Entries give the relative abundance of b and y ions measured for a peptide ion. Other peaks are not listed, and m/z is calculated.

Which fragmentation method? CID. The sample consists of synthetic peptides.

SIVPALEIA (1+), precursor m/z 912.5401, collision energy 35
468.282; I=20 b5
581.366; I=140 b6
613.356; I=999 y6
710.408; I=410 b7
712.424; I=150 y7
823.492; I=999 b8

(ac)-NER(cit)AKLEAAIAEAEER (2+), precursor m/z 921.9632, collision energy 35
286.103; I=60 b2
304.162; I=30 y2
433.204; I=70 y3
443.188; I=30 b3
480.243; I=10 y9++
504.241; I=180 y4
514.226; I=40 b4
544.765; I=20 y10++
605.825; I=10 b11++
633.284; I=120 y5
642.321; I=20 b5
700.873; I=430 y13++
704.321; I=549 y6
755.405; I=80 b6
770.386; I=60 b14++
779.415; I=130 y14++
817.405; I=430 y7
843.936; I=40 y15++
884.447; I=150 b7
888.442; I=250 y8
955.484; I=40 b8
959.479; I=549 y9
1026.521; I=30 b9
1088.522; I=669 y10
1139.605; I=60 b10
1201.606; I=999 y11
1210.643; I=90 b11
1329.701; I=360 y12
1339.685; I=30 b12
1400.738; I=639 y13
1539.765; I=40 b14
1668.807; I=20 b15

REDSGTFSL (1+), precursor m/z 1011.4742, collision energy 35
286.151; I=40 b2
401.178; I=999 b3
488.210; I=90 b4
545.231; I=50 b5
611.304; I=40 y6
646.279; I=60 b6
793.348; I=200 b7
855.373; I=20 y8
880.380; I=360 b8

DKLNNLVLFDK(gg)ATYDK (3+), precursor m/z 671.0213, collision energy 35
213.105; I=40 y3++
244.129; I=100 b2
262.140; I=150 y2
293.153; I=20 b5++
349.695; I=110 b6++
357.213; I=60 b3
399.229; I=120 b7++
420.217; I=300 y6++
425.203; I=430 y3
455.771; I=80 b8++
471.256; I=120 b4
477.730; I=170 y7++
526.251; I=470 y4
529.306; I=80 b9++
551.264; I=999 y8++
585.299; I=200 b5
586.819; I=80 b10++
597.288; I=589 y5
607.806; I=809 y9++
657.340; I=170 y10++
698.383; I=360 b6
707.888; I=80 b11++
713.882; I=80 y11++
743.407; I=160 b12++
770.904; I=140 y12++
793.930; I=160 b13++
797.452; I=529 b7
827.925; I=330 y13++
839.426; I=250 y6
875.462; I=200 b14++
884.467; I=440 y14++
910.536; I=460 b8
932.976; I=270 b15++
954.453; I=569 y7
1057.604; I=130 b9
1101.521; I=420 y8
1172.631; I=110 b10
1214.605; I=340 y9
1313.674; I=50 y10

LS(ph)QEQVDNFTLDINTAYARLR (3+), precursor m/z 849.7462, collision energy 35
339.706; I=32 y5++
482.770; I=177 y8++
538.191; I=32 b4
539.312; I=209 y9++
596.825; I=113 y10++
653.367; I=81 y11++
666.249; I=16 b5
678.405; I=16 y5
703.891; I=161 y12++
749.442; I=16 y6
765.318; I=32 b6
777.425; I=354 y13++
834.447; I=435 y14++
880.345; I=48 b7
891.960; I=999 y15++
941.495; I=870 y16++
994.388; I=16 b8
1005.524; I=451 y17++
1070.045; I=644 y18++
1077.616; I=16 y9
1134.074; I=97 y19++
1141.456; I=16 b9
1217.574; I=32 y20++

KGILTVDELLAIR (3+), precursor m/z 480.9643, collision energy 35
175.119; I=40 y1
236.666; I=141 y4++
288.203; I=343 y2
293.208; I=91 y5++
299.208; I=20 b3
357.729; I=50 y6++
359.240; I=999 y3
364.221; I=30 b7++
412.292; I=91 b4
415.243; I=161 y7++
428.742; I=212 b8++
472.324; I=878 y4
485.284; I=10 b9++
513.340; I=50 b5
515.301; I=30 y9++
541.826; I=565 b10++
577.345; I=444 b11++
585.408; I=111 y5
612.408; I=91 b6
628.385; I=20 y11++
633.887; I=111 b12++
714.451; I=20 y6
727.435; I=40 b7
829.478; I=30 y7
856.477; I=272 b8
969.562; I=222 b9

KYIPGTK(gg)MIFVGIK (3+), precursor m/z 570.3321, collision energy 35
260.197; I=10 y2
292.166; I=20 b2
317.218; I=80 y3
338.723; I=20 y6++
404.243; I=30 y7++
405.250; I=649 b3
416.287; I=100 y4
451.758; I=50 b7++
502.302; I=50 b4
517.279; I=60 b8++
525.312; I=220 y8++
563.355; I=270 y5
604.347; I=60 y10++
647.355; I=20 b10++
652.873; I=999 y11++
660.372; I=120 b6
676.439; I=350 y6
696.889; I=40 b11++
709.415; I=130 y12++
725.400; I=70 b12++
781.942; I=210 b13++
790.947; I=280 y13++
807.480; I=300 y7
902.509; I=20 b7
1049.618; I=10 y8

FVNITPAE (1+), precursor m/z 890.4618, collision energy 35
316.150; I=120 y3
361.187; I=80 b3
417.198; I=240 y4
474.271; I=70 b4
530.282; I=110 y5
575.319; I=999 b5
644.325; I=50 y6
672.372; I=20 b6
743.409; I=130 b7